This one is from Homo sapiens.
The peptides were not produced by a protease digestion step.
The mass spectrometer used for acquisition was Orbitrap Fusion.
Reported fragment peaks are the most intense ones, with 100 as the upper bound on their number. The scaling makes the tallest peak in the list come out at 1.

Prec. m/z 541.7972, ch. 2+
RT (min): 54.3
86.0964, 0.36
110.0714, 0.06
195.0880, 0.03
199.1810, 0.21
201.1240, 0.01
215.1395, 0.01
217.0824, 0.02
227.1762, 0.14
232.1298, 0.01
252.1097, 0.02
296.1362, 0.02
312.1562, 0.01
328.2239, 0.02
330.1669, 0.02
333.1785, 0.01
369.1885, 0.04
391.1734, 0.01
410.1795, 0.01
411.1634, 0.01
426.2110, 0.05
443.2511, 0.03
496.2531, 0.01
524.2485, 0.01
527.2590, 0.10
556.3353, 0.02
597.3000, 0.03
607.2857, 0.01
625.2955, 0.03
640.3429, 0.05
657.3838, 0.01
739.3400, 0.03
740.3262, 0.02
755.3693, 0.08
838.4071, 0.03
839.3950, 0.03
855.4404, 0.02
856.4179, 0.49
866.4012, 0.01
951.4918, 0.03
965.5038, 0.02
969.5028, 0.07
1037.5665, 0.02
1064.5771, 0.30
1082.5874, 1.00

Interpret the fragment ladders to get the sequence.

Precursor at m/z 541.7972 and 2+, hence neutral mass 1081.580 Da.

In the y series, reading runs from the C-terminus and begins at water plus a proton (19.018):
y2 232.1298: +213.1120 = perhaps G + R, or N + V (order unknown)
y3 369.1885: +137.0587 = H
y4 426.2110: +57.0225 = G
y5 527.2590: +101.0480 = T
y6 640.3429: +113.0839 = L/I
y7 755.3693: +115.0264 = D
y8 856.4179: +101.0486 = T
y9 969.5028: +113.0849 = L/I
Delta (MH+ - last y): 113.08 = L/I

Start at 1.007 (a proton) and follow the b series from the N-terminus:
b2 227.1762: +226.1689 = possibly L/I + L/I
b3 328.2239: +101.0477 = T
b4 443.2511: +115.0272 = D
b5 556.3353: +113.0842 = L/I
b6 657.3838: +101.0485 = T
b? 965.5038: +308.1200 = a gap, left open
End of the b ladder to MH+ - H2O: 99.07 = V

Between the cleavages of b 965.5038 and y 232.1298, by the precursor mass: 114.04 = N

Assigned peptide ILTDITGHNV, theoretical mass 1081.577 Da. Note that the steps do not separate L from I.

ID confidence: confident
Peaks accounted for:
mz,ion
232.1298,y2
369.1885,y3
426.2110,y4
527.2590,y5
640.3429,y6
755.3693,y7
856.4179,y8
969.5028,y9
227.1762,b2
328.2239,b3
443.2511,b4
556.3353,b5
657.3838,b6
965.5038,b9
838.4071,y8-H2O
839.3950,y8-NH3
951.4918,y9-H2O
199.1810,a2
1082.5874,prec
195.0880,int. GH
215.1395,int. LT
217.0824,int. TD
252.1097,int. HN
296.1362,int. TGH
312.1562,int. LTD-H2O
330.1669,int. LTD
410.1795,int. TGHN
86.0964,immonium L/I
110.0714,immonium H